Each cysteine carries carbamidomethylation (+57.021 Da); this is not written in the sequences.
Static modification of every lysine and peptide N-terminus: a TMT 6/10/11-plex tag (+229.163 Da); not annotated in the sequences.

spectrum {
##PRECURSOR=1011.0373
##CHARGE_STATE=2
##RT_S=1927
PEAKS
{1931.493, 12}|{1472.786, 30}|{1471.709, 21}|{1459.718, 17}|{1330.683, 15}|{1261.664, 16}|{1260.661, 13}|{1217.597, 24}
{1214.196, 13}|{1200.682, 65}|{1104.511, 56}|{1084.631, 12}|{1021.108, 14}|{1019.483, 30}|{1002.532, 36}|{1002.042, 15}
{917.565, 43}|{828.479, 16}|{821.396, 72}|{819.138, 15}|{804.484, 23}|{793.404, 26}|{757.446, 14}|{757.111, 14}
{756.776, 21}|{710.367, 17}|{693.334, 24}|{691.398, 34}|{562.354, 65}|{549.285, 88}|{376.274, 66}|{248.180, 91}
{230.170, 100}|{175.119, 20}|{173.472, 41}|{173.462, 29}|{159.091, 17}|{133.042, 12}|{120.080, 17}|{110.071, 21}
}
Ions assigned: 376.27 (y(1) +K), 562.35 (y(2) +W), 691.40 (y(3) +E), 804.48 (y(4) +L), 917.57 (y(5) +L), 1200.68 (y(8) +PAD), 1472.79 (y(11) +GSQ), 549.29 (b(3) +GFD), 693.33 (b(5) +GS), 821.40 (b(6) +Q), 1104.51 (b(9) +PAD), 1217.60 (b(10) +L), 1330.68 (b(11) +L), 1459.72 (b(12) +E), 793.40 (a(6)), 1002.04 (precursor-H2O^2), 1002.53 (precursor-NH3^2), 120.08 (immonium F), 159.09 (immonium W), 230.17 (cleaved tag)
Peptide candidates:
1. GFDGSQPADLLEWK, probability 99%
Molecular formula: C87[13C]8H143N19[15N]2O27 | Calculated monoisotopic mass: 2020.0671 Da | Mass error: -3.5 ppm | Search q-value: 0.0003 | From protein: 3-phytase (CTHT_0069970, G0SHG8) | Residues: 70-83 | Observed mass: 2020.060 Da | Order not shown by the fragments: G1-D3, G4-S5, P7-D9

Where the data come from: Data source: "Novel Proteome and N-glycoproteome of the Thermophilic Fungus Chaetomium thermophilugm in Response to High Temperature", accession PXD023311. Origin (species): Thermochaetoides thermophila. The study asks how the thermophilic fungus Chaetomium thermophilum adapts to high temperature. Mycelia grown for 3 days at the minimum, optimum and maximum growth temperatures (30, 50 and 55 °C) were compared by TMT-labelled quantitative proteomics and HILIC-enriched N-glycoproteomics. Recorded for this sample: strain: CGMCC 3.17990; material: mycelium; medium: CCM medium; time: 3 days growth; temperature: 30, 50 and 55 °C mixed in one TMT set; fraction: 17. The proteins underwent trypsin digestion. Instrument: Q Exactive Plus; fragmentation: HCD.